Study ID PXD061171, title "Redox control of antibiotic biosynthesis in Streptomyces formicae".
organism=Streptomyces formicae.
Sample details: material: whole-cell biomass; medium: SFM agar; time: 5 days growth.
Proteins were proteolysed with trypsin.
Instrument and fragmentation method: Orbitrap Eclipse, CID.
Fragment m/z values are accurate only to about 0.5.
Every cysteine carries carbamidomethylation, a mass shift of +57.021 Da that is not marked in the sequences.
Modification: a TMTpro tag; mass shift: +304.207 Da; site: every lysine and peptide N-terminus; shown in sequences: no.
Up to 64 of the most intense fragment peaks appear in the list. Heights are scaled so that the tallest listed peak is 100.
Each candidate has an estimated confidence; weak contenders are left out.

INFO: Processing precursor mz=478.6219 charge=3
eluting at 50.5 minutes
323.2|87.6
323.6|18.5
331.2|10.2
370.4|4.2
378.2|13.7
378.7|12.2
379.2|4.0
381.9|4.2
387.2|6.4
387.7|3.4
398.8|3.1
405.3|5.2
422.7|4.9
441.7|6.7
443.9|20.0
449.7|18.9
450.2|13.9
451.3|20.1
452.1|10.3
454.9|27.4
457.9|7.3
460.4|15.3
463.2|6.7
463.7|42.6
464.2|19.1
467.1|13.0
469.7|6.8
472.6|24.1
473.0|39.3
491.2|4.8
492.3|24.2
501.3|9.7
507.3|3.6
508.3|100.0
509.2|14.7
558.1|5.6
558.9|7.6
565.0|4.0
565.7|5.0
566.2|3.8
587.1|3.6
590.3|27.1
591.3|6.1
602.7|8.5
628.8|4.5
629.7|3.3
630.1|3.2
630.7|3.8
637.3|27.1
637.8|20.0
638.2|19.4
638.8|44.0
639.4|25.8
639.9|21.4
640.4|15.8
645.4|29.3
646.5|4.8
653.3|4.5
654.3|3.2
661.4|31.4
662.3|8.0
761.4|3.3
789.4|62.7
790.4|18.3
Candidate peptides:
#1 WVAQHGK (0.99)
Modified residues: only the fixed ones
Chemical formula: C54[13C]14H106N14[15N]4O15
Calculated mass: 1432.8436 Da
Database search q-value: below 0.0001
From protein: Membrane protein (KY5_2481c, A0A291Q713)
Protein's organism: Streptomyces formicae
Measured neutral mass: 1432.844 Da
Stretches of unproven order: W1-V2
Labelled peaks: 323.2 (y3^2) | 387.2 (y4^2) | 451.3 (y1) | 454.9 (b5-H2O^2) | 463.7 (b5^2) | 492.3 (b6^2) | 508.3 (y2) | 509.2 (y2 isotope) | 590.3 (b2) | 591.3 (b2 isotope) | 645.4 (y3) | 646.5 (y3 isotope) | 661.4 (b3) | 662.3 (b3 isotope) | 789.4 (b4) | 790.4 (b4 isotope)